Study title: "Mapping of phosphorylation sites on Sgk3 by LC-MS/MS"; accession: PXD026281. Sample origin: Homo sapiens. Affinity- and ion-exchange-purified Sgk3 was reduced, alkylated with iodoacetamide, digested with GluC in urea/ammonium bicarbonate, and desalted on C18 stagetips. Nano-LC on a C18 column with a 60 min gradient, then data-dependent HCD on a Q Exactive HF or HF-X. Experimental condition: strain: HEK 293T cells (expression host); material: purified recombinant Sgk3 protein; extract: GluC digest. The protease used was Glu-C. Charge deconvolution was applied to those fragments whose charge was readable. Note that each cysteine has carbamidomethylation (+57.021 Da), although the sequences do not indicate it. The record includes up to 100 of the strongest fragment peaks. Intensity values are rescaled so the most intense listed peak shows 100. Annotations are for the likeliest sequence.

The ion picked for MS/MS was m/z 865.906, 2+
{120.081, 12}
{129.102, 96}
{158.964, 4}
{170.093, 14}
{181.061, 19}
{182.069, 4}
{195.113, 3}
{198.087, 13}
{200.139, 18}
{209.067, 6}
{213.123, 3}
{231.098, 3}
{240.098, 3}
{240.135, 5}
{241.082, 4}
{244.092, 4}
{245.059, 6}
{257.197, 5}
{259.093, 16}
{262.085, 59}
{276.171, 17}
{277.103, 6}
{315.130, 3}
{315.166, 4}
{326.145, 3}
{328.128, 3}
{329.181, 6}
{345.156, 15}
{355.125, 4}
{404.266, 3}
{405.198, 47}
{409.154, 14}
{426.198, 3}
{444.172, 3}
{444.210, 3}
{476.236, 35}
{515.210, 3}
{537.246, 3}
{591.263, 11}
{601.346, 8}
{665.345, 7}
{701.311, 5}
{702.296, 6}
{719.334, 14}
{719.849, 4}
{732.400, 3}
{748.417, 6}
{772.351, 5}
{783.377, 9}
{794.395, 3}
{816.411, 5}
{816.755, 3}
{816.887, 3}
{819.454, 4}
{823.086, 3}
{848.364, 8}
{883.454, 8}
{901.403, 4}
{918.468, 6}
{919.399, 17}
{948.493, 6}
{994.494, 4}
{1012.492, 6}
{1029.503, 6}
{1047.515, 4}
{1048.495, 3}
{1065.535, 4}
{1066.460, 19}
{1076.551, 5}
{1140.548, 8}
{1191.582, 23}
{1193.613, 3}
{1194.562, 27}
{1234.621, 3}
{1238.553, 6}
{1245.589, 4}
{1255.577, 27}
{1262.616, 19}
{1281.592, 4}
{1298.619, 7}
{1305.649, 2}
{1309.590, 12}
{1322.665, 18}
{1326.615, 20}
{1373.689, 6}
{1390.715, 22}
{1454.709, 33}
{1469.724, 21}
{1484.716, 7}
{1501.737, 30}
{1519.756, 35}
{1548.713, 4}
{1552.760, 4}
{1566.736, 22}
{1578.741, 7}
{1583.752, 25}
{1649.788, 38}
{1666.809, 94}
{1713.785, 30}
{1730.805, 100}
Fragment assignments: 120.081 = F immonium; 198.087 = b2-CH4SO; 200.139 = internal AK; 244.092 = internal QD; 245.059 = b2-NH3; 257.197 = internal KK; 259.093 = y2-H2O; 262.085 = b2; 276.171 = internal FK; 277.103 = y2; 315.130 = internal QDA; 315.166 = internal DAK; 329.181 = internal AKE; 345.156 = b3-CH4SO; 404.266 = internal FKK; 405.198 = y3; 409.154 = b3; 444.172 = internal AEQD; 444.210 = internal DAKE; 476.236 = y4; 537.246 = b4; 591.263 = y5; 601.346 = b5-CH4SO; 665.345 = b5; 701.311 = y6-H2O; 702.296 = y6-NH3; 748.417 = b6-CH4SO; 783.377 = b13-H2O 2+; 794.395 = b6-H2O; 819.454 = b7-CH4SO; 848.364 = y7; 883.454 = b7; 919.399 = y8; 948.493 = b8-CH4SO; 1012.492 = b8; 1066.460 = y9; 1076.551 = b9-CH4SO; 1140.548 = b9; 1191.582 = b10-CH4SO; 1194.562 = y10; 1238.553 = b10-NH3; 1255.577 = b10; 1262.616 = b11-CH4SO; 1298.619 = a11; 1309.590 = b11-NH3; 1322.665 = y11; 1326.615 = b11; 1390.715 = b12-CH4SO; 1454.709 = b12; 1469.724 = y12; 1519.756 = b13-CH4SO; 1552.760 = y13-CH4SO; 1566.736 = b13-NH3; 1583.752 = b13; 1730.805 = prec
ID: NM[Oxidation]FKKFAEQDAKEE - confident, 99%
Modified residues: oxidation on M2; Intensity explained: 64%; Cleavages seen: 12 of 13; Species: Homo sapiens; Order not fixed by the main ion series: N1-M2